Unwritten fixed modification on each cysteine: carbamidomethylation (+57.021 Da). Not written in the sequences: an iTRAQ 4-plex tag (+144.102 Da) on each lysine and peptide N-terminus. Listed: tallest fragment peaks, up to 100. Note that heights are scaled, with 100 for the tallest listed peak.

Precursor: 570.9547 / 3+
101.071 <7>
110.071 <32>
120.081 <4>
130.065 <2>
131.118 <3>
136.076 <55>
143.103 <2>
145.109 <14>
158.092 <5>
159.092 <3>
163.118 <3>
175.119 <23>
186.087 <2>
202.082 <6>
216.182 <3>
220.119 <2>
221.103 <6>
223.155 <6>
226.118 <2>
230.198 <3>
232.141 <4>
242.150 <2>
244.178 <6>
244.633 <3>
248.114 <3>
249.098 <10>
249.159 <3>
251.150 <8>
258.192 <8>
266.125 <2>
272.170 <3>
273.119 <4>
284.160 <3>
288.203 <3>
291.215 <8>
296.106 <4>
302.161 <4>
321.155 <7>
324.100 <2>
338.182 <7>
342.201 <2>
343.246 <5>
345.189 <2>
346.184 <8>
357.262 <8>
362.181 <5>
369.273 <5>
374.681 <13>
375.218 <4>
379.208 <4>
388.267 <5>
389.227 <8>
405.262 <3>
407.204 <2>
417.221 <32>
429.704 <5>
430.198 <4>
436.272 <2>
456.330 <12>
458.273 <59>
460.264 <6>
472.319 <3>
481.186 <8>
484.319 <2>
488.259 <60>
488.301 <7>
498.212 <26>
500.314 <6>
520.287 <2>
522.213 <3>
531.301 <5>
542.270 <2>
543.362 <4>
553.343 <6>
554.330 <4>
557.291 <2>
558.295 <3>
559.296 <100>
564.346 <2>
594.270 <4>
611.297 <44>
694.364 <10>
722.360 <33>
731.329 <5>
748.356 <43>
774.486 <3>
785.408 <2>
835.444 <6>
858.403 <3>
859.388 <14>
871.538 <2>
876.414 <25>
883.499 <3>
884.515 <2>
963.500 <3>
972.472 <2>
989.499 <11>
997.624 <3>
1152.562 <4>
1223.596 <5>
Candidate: SNAAAYLQHLCYR (0.99)
Modified residues: only the fixed ones
Precursor mass error: -0.4 ppm
Bonds covered: 12 of 12
Stretches of unproven order: none
Annotation:
| m/z | ion |
|---|---|
| 101.071 | imm(Q) |
| 110.071 | imm(H) |
| 136.076 | imm(Y) |
| 145.109 | cleaved tag |
| 158.092 | y1-17 |
| 175.119 | y1 |
| 186.087 | NA internal |
| 223.155 | HL-28 internal |
| 232.141 | b1 |
| 242.150 | LQ internal |
| 251.150 | HL internal |
| 266.125 | QH internal |
| 296.106 | CY-28 internal |
| 321.155 | y2-17 |
| 324.100 | CY internal |
| 338.182 | y2 |
| 346.184 | b2 |
| 374.681 | y5^2 |
| 379.208 | LQH internal |
| 389.227 | a3 |
| 417.221 | b3 |
| 430.198 | y6-17^2 |
| 460.264 | a4 |
| 481.186 | y3-17 |
| 488.259 | b4 |
| 498.212 | y3 |
| 531.301 | a5 |
| 542.270 | b5-17 |
| 559.296 | b5 |
| 594.270 | y4-17 |
| 611.297 | y4 |
| 694.364 | a6 |
| 722.360 | b6 |
| 731.329 | y5-17 |
| 748.356 | y5 |
| 835.444 | b7 |
| 859.388 | y6-17 |
| 876.414 | y6 |
| 963.500 | b8 |
| 972.472 | y7-17 |
| 989.499 | y7 |
| 1152.562 | y8 |
| 1223.596 | y9 |

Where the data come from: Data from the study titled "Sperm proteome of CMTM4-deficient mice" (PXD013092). The sample analysed here came from Mus musculus. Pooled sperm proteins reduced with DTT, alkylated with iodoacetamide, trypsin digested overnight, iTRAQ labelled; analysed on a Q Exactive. Sample conditions: material: sperm; itraq mix: Cmtm4 knockout and wild type. Proteins were digested with trypsin. Note that the instrument was Q Exactive.